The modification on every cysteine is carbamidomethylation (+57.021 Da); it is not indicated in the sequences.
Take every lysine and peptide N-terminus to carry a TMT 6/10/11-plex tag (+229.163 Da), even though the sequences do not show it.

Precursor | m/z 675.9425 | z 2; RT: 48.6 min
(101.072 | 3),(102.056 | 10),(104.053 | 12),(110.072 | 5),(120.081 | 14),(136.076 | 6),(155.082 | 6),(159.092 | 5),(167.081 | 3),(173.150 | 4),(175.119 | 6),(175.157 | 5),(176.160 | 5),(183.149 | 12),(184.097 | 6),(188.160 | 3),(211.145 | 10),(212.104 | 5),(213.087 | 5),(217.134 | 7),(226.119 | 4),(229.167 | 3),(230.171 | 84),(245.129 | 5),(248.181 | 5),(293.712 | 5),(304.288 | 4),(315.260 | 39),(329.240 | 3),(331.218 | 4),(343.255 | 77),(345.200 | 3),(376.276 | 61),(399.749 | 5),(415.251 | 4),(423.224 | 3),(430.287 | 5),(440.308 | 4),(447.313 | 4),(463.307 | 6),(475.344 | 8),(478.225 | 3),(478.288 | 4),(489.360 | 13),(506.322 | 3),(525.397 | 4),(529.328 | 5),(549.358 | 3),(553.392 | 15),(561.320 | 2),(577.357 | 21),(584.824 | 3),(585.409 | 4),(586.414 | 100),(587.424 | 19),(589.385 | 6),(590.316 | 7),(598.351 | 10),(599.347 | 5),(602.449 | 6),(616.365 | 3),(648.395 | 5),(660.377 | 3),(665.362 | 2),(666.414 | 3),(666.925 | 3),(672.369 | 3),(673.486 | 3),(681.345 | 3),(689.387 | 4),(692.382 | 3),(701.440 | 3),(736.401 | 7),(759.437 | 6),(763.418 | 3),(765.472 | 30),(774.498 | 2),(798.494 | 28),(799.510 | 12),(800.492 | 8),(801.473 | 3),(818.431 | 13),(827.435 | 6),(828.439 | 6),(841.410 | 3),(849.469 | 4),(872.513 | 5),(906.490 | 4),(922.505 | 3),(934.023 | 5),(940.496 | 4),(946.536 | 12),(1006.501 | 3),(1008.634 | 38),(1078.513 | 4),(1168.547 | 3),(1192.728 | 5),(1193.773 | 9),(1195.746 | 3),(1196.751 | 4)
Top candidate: LPLPDPLK
Certainty: fair
Alternatives: LPLPDPIK, speculative
I/L variants: identical fragment masses.
Assignments (first sequence):
- y1, 376.276
- y2, 489.360
- y3, 586.414
- y4, 701.440
- y5, 798.494
- y5^2, 399.749
- y7, 1008.634
- b1, 343.255
- b2, 440.308
- b3, 553.392
- b5, 765.472
- a1, 315.260
- a3, 525.397
- int(PL-CO), 183.149
- int(PL), 211.145
- int(PD), 213.087
- int(PLPD), 423.224
- intact tag, 230.171
Probably co-isolated: VTCVEMEPLAEYVVR, 3+, precursor 675.35. Ions: y1 175.119, b2 430.287, b3 590.316, y5 665.362, b4 689.387, y6 736.401, b5 818.431, y8 946.536, b7 1078.513

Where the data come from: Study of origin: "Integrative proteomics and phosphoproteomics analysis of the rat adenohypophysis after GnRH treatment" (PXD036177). Taxonomy: Rattus norvegicus. Sample conditions: material: adenohypophysis; multiplexed conditions: negative control and GnRH (gonadorelin) treated. The enzyme used for digestion was trypsin. Run on Q Exactive HF, fragmented with HCD.